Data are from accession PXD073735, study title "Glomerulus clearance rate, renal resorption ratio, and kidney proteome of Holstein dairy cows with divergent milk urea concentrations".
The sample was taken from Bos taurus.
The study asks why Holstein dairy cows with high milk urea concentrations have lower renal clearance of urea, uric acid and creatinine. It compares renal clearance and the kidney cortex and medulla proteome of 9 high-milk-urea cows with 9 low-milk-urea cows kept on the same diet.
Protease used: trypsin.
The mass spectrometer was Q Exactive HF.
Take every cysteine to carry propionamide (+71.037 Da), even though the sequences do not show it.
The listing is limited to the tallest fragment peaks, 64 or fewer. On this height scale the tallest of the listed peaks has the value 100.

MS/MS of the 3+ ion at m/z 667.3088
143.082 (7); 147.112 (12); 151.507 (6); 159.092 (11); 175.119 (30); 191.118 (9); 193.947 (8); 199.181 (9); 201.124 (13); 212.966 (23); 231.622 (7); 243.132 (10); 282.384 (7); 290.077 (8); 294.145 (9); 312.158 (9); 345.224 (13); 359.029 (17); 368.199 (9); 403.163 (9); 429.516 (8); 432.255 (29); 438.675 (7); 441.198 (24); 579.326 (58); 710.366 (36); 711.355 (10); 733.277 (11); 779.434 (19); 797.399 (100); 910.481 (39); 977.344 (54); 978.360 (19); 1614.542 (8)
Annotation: 175.119 = y1; 201.124 = internal-LS; 290.077 = b2; 345.224 = y3; 403.163 = b3; 432.255 = y4; 579.326 = y5; 710.366 = y6; 733.277 = b6; 797.399 = y7; 910.481 = y8; 977.344 = b8
Candidates:
  CDLSNEEDILSMFSAVR, probability 0.99
Modified residues: only the fixed ones; Molecular formula: C83H134N22O31S2; Error: +0.9 ppm; Share of listed intensity explained: 62%; From protein: Dehydrogenase/reductase SDR family member 11 (DHRS11, Q3ZBV9); Residues: 64-80; Taxon: Bos taurus